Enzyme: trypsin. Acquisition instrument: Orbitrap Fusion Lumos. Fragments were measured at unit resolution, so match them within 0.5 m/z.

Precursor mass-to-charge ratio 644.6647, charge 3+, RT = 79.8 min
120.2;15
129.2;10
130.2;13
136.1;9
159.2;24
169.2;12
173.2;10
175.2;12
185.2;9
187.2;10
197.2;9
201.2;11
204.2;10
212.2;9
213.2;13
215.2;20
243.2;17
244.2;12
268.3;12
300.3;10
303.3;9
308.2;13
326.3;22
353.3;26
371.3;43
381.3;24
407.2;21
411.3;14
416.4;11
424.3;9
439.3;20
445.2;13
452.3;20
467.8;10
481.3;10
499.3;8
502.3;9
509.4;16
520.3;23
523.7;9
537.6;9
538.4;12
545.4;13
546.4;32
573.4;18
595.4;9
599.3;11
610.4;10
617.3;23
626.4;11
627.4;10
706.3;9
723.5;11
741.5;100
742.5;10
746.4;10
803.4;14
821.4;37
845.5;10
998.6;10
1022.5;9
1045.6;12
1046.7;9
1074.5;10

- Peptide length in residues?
  Residues: 18.

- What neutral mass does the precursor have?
  (m/z − 1.00728) × 3 = 1930.972 Da.

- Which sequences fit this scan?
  {"C(cam)M(ox)VIGEDLGTVPVEIVGK": "near certain, 99%"}

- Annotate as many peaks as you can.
  y2: 204.2
y3: 303.3
b2: 308.2
y7++: 371.3
b3: 407.2
y4: 416.4
b4-H2O: 502.3
b4: 520.3
y5: 545.4
b10++: 546.4
b6: 706.3
y7-H2O: 723.5
y7: 741.5
y7 13C: 742.5
b7: 821.4
y10: 998.6
b10-H2O: 1074.5

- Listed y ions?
  y2, y3, y4, y5, y7 and y10.

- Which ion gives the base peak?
  The signal at m/z 741.5 corresponds to y7, namely the last 7 residues (PVEIVGK), charge 1+.

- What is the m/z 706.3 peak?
  m/z 706.3 is b6: the first 6 residues (CMVIGE), charge 1+.

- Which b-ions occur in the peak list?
  b2, b3, b4, b6, b7 and b10.